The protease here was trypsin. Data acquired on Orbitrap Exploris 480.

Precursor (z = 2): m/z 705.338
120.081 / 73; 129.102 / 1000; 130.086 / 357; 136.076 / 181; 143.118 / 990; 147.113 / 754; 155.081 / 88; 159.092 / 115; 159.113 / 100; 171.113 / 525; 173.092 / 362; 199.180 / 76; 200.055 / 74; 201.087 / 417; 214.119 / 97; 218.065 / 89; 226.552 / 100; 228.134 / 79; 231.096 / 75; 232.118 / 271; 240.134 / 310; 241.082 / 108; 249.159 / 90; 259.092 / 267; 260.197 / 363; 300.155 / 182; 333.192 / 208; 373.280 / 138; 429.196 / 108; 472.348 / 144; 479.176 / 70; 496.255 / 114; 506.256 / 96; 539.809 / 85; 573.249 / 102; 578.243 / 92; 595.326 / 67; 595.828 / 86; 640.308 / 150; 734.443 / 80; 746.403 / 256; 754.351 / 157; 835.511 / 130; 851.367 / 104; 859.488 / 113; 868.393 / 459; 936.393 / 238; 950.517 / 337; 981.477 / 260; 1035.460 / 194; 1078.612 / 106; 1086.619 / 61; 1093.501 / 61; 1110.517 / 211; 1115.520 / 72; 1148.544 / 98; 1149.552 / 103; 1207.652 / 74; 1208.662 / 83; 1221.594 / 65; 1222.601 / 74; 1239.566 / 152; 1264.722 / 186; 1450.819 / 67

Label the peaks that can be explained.
y1 +K 147.113, y2 +W 333.192, y3 +Y 496.255, y5 +GS 640.308, y6 +N 754.351, y7 +N 868.393, y8 +I 981.477, y9 +E 1110.517, y10 +E 1239.566, b2 +GL 171.113, b3 +E 300.155, b4 +E 429.196, y1-H2O 129.102, y1-NH3 130.086, y7-NH3 851.367, y9-NH3 1093.501, a2 143.118, internal IN 228.134, internal EE-CO 231.096, internal EE-H2O 241.082, internal EE 259.092, immonium Y 136.076, immonium W 159.092

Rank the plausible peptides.
GLEEINNGSYWK
Posterior probability: 99%
Other contenders: n/a

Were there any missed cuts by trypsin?
No site was missed.

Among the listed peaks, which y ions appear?
y1, y2, y3, y5, y6, y7, y8, y9 and y10.

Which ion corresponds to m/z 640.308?
Assignment for m/z 640.308: y5, i.e. the last 5 residues (GSYWK), charge 1+.